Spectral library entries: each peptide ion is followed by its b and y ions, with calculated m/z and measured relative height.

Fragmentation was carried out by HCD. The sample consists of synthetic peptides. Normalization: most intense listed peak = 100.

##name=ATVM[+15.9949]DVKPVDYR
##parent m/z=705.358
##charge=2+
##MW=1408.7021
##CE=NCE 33
173.092 : 6 <b2>
175.119 : 9 <y1>
272.160 : 2 <b3>
338.182 : 100 <y2>
389.216 : 2 <y6++>
419.196 : 3 <b4>
438.751 : 1 <y7++>
453.209 : 3 <y3>
534.223 : 7 <b5>
552.278 : 1 <y4>
569.782 : 8 <y9++>
619.316 : 4 <y10++>
633.291 : 4 <b6>
649.330 : 43 <y5>
669.840 : 2 <y11++>
761.386 : 1 <b7>
777.425 : 25 <y6>
876.494 : 15 <y7>
957.507 : 1 <b9>
991.521 : 18 <y8>
1072.534 : 8 <b10>
1138.556 : 7 <y9>
1237.625 : 1 <y10>
//

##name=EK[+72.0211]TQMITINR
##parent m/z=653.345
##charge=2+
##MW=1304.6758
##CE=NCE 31
175.119 : 100 <y1>
289.162 : 13 <y2>
308.692 : 1 <y5++>
330.166 : 30 <b2>
402.202 : 10 <b6++>
402.246 : 9 <y3>
431.214 : 9 <b3>
503.294 : 23 <y4>
566.289 : 5 <b9++>
588.824 : 1 <y9++>
616.378 : 20 <y5>
690.313 : 1 <b5>
747.418 : 28 <y6>
875.477 : 12 <y7>
976.524 : 29 <y8>
1131.571 : 1 <b9>
//

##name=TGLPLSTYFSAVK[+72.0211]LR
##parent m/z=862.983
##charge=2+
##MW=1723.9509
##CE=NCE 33
159.076 : 10 <b2>
175.119 : 24 <y1>
272.160 : 7 <b3>
288.203 : 9 <y2>
369.213 : 11 <b4>
482.297 : 4 <b5>
488.319 : 10 <y3>
587.388 : 10 <y4>
658.425 : 12 <y5>
727.406 : 12 <y12++>
745.457 : 40 <y6>
892.525 : 44 <y7>
1055.588 : 51 <y8>
1156.636 : 48 <y9>
1243.668 : 100 <y10>
1356.752 : 29 <y11>
1453.805 : 46 <y12>
//